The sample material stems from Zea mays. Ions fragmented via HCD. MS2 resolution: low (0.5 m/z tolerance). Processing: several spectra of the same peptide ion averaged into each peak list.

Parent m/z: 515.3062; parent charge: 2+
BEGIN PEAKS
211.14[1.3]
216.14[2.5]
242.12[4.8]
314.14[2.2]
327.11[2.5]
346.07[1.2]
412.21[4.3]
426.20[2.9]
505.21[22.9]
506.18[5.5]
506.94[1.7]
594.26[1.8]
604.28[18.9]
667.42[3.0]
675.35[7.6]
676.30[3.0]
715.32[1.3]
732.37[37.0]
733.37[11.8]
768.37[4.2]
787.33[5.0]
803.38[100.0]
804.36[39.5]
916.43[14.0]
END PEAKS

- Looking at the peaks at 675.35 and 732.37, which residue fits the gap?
  Observed difference: 57.02. Matching residue: glycine (G). Residue mass: 57.02.

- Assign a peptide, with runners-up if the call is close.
  ILAGAVVSGSR
Estimated confidence: high, 99%

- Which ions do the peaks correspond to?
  {"y5+": 505.21, "y6+ +V": 604.28, "y7+ +A": 675.35, "y8+ +G": 732.37, "y9+ +A": 803.38, "y10+ +L": 916.43, "b5+": 426.20, "b9+": 768.37, "y8-NH3+": 715.32, "a4+": 327.11, "y7+ isotope": 676.30, "y8+ isotope": 733.37, "y9+ isotope": 804.36}

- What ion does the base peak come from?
  You are looking at y9+ at m/z 803.38, which corresponds to the last 9 residues (AGAVVSGSR), charge 1+.